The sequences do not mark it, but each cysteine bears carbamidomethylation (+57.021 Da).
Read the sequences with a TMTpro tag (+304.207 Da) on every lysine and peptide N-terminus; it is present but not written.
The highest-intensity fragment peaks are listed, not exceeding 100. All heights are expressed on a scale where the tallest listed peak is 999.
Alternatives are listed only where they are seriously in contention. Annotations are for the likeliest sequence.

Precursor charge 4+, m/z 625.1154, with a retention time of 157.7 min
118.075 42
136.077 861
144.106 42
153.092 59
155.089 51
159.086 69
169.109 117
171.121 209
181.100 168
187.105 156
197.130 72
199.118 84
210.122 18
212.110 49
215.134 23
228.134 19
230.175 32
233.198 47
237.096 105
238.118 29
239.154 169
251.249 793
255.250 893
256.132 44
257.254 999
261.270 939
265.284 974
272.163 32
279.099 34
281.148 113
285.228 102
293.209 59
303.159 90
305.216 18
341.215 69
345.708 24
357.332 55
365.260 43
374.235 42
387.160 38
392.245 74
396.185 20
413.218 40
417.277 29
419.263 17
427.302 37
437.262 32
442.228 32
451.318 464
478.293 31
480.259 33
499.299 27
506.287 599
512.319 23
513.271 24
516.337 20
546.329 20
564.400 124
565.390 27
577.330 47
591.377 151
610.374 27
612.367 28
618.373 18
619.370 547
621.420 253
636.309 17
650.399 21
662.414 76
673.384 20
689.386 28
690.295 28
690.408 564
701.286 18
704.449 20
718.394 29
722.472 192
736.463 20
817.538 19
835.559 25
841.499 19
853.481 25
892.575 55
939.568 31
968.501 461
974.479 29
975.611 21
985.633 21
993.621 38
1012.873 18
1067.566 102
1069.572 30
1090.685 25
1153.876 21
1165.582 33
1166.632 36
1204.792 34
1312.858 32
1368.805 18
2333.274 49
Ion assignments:
136.077  Y immonium
305.216  intact tag
341.215  int(VQL)
392.245  b(1)
442.228  int(DVVQ)
451.318  y(1)
478.293  a(2)
506.287  b(2)
564.400  y(2)
591.377  a(3)
619.370  b(3)
621.420  y(3)
662.414  a(4)
673.384  b(4)-17
690.408  b(4)
722.472  y(4)
817.538  y(5)-18
835.559  y(5)
892.575  y(6)
968.501  b(6)
975.611  y(7)-18
993.621  y(7)
1067.566  b(7)
1090.685  y(8)
1166.632  b(8)
Leading candidate: SNLAYDVVQLPTGLTGIK (0.60); alternatively SNIAYDVVQLPTGLTGIK (0.35)
The sequence fits with Ile and with Leu.
Neutral mass: 2496.432 Da

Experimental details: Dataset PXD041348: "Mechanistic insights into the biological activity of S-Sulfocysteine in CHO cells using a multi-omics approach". The sample was prepared from Cricetulus griseus. Sample details: run type: fraction series; strain: CHO-K1 GS; material: cells; extract: tryptic peptides, high pH reversed-phase fraction; fraction: fraction 4. Enzyme: trypsin. For these measurements the instrument was timsTOF Pro.